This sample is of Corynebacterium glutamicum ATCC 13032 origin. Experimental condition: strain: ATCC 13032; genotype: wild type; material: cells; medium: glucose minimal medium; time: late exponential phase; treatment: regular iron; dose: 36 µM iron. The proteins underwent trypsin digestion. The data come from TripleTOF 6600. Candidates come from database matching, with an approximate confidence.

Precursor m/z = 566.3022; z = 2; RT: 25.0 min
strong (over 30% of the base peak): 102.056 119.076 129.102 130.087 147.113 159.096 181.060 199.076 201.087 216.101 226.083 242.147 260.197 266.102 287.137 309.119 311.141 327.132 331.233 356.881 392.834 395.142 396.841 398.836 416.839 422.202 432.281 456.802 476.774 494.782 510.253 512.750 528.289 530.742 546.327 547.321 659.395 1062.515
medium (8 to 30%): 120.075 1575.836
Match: ENTQINTALK, 99%
Theoretical neutral mass: 1130.5932 Da
Precursor error: -2.9 ppm
Share of listed intensity explained: 37%
Order not fixed by the main ion series: E1-I5
Fragment ions: 102.056: a1, 129.102: y1-H2O, 130.087: y1-NH3, 147.113: y1, 216.101: a2, 226.083: b2-H2O, 260.197: y2, 287.137: int. NTA, 327.132: b3-H2O, 331.233: y3, 432.281: y4, 546.327: y5